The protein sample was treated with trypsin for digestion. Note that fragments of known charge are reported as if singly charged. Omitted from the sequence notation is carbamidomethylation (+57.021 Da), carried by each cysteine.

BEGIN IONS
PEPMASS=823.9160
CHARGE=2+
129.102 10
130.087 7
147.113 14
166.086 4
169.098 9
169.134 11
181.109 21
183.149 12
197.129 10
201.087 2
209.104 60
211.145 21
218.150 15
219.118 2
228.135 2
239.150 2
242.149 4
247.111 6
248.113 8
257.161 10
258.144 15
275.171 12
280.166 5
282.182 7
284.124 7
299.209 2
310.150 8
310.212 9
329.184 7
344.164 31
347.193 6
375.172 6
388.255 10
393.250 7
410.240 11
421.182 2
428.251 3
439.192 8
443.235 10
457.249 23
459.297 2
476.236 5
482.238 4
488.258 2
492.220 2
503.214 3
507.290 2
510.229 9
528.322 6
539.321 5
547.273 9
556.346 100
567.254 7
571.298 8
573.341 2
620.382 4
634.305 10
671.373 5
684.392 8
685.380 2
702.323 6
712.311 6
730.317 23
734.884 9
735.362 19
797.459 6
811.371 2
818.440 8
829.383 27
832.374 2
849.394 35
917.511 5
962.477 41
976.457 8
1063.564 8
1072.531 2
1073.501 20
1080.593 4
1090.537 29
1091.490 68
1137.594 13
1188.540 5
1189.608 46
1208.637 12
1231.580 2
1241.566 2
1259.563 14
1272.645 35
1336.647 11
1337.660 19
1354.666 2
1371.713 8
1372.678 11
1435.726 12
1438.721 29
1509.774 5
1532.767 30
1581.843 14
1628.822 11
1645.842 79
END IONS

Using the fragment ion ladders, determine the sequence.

The precursor, m/z 823.9160 with charge state 2+, has neutral mass 1645.817 Da.

y fragments, read from the C-terminus, starting with one water and one proton (19.018):
y1 147.113: +128.095 = K
y2 275.171: +128.058 = Q
y3 388.255: +113.084 = L/I
y4 459.297: +71.042 = A
y5 556.346: +97.049 = P
y6 671.373: +115.027 = D
y7 818.440: +147.067 = F
y8 917.511: +99.071 = V
y9 1080.593: +163.082 = Y
y 1208.637: +128.044 = a gap that could be Q, or A + G
y 1438.721: +230.084 = a gap that could be E + T
y 1509.774: +71.053 = A
End of the y ladder to MH+: 137.05 = H

Here is the b series, read from the N-terminus and starting from a proton (1.007):
b2 209.104: +208.097 = a gap that could be A + H
b3 310.150: +101.046 = T
b4 439.192: +129.042 = E
b5 510.229: +71.037 = A
b6 567.254: +57.025 = G
b7 730.317: +163.063 = Y
b8 829.383: +99.066 = V
b9 976.457: +147.074 = F
b10 1091.490: +115.033 = D
b11 1188.540: +97.050 = P
b12 1259.563: +71.023 = A
Last b ion to MH+ minus water: 369.25 = a stretch that the mass alone does not identify

HATEAGYVFDPALQK is the matched peptide, and its calculated mass is 1645.810 Da. The ladders do not distinguish L from I.

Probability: 99%
Assignments: 556.35 (y5), 1091.49 (b10), 209.10 (b2), 1438.72 (y13), 829.38 (b8), 730.32 (b7), 181.11 (a2), 1337.66 (y12), 258.14 (y2-NH3), 147.11 (y1), 1259.56 (b12), 1137.59 (y10), 1208.64 (y11), 275.17 (y2), 410.24 (int PALQ), 1372.68 (b13), 388.26 (y3), 257.16 (y2-H2O), 129.10 (y1-H2O), 510.23 (b5), 169.10 (int PA), 818.44 (y7), 439.19 (b4), 976.46 (b9), 310.15 (b3), 1063.56 (y9-NH3), 282.18 (int PAL), 284.12 (int DPA), 130.09 (y1-NH3), 567.25 (b6), 702.32 (a7), 712.31 (b7-H2O), 1188.54 (b11), 539.32 (y5-NH3), 1509.77 (y14), 917.51 (y8), 671.37 (y6), 1080.59 (y9), 242.15 (int LQ), 482.24 (a5), 421.18 (b4-H2O), 201.09 (int EA), 1241.57 (b12-H2O), 811.37 (b8-H2O), 1354.67 (b13-H2O), 1231.58 (a12), 459.30 (y4), 492.22 (b5-H2O)